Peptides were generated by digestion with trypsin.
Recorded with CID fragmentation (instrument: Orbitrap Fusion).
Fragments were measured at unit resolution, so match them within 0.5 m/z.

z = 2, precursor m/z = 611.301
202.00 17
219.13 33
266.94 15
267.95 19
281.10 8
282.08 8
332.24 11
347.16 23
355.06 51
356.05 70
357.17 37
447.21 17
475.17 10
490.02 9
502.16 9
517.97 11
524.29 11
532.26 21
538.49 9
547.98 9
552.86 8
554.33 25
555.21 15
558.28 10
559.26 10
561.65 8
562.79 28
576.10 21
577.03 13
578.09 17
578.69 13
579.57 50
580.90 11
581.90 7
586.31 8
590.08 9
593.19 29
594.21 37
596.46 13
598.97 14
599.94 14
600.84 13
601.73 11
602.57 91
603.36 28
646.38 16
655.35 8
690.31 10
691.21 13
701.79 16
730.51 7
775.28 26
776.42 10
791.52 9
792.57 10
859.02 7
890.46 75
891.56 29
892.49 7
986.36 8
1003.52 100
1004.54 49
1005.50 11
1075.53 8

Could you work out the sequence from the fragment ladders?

The 2+ precursor at m/z 611.301 corresponds to a neutral mass of 1220.587 Da.

y ions, from the C-terminus, starting at water plus a proton (19.018):
y? 347.16: +328.14 = an unread stretch
y? 475.17: +128.01 = K/Q
y? 532.26: +57.09 = G
y? 646.38: +114.12 = N
y? 775.28: +128.90 = E
y? 890.46: +115.18 = D
y? 1003.52: +113.06 = L/I
Delta mass, final y ion to intact peptide (MH+): 218.07 = possibly A + F, or A + M(+15.99), or M + S

b-ion ladder, read starting at the N-terminus, from a single proton (1.007):
b2 219.13: +218.12 = possibly A + F, or A + M(+15.99), or M + S
b3 332.24: +113.11 = L/I
b4 447.21: +114.97 = D
b6 690.31: +243.10 = possibly D + K/Q, or E + N, or G + W, or R + S
b? 1075.53: +385.22 = an unread stretch
End of the b ladder to MH+ - H2O: 128.05 = K/Q

Joining the ladders at b 1075.53 and y 347.16: 200.09 = possibly A + E, or L/I + S, or T + V

Combined: <gap 218.12>LDENG(K/Q)<gap 200.09>(K/Q). These steps give only the mass of each gap. L is written for L/I.

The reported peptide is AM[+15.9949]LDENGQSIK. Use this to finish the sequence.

Gap 218.12 -> AM[+15.9949] (218.073)
Gap 200.09 -> SI (200.116)
Whole peptide: calculated 1220.571 Da, measured 1220.587.

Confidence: 99%
Assigned peaks: {"1003.52": "y9", "602.57": "precursor-H2O^2+", "890.46": "y8", "1004.54": "y9 13C", "219.13": "b2", "891.56": "y8 13C", "775.28": "y7", "347.16": "y3", "532.26": "y5", "447.21": "b4", "646.38": "y6", "266.94": "y5^2+", "332.24": "b3", "690.31": "b6", "475.17": "y4", "558.28": "b5-H2O", "776.42": "y7 13C", "1075.53": "b10"}